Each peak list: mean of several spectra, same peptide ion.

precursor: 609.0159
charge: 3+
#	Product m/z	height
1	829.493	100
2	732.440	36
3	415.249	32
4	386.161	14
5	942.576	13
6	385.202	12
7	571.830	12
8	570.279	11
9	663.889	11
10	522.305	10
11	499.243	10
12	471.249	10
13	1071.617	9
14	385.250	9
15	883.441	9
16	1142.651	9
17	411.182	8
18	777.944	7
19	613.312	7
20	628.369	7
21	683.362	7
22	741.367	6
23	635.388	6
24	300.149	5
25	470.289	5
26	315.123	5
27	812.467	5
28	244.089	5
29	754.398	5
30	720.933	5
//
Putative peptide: AAQDIALAELPPIHPIR
Match probability: 99%
Chemical formula: C83H137N23O23; Monoisotopic mass: 1824.0258 Da; Matched intensity: 92%; Backbone bonds with an ion: 12 of 16; Stretches of unproven order: A1-Q3, P15-R17
Marked peaks: y3 (385.250) | y4 (522.305) | y5 (635.388) | y6 (732.440) | y7 (829.493) | y7 2+ (415.249) | y8 (942.576) | y9 (1071.617) | y10 (1142.651) | y10 2+ (571.830) | y11 2+ (628.369) | y12 2+ (663.889) | y14 2+ (777.944) | b4 (386.161) | b5 (499.243) | b6 (570.279) | b7 (683.362) | b8 (754.398) | b9 (883.441) | y7-NH3 (812.467) | a5 (471.249) | QD internal (244.089) | DIA internal (300.149) | AQD internal (315.123) | ALAE internal (385.202)

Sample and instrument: Sample origin: Zea mays. Ion dissociation was performed by CID.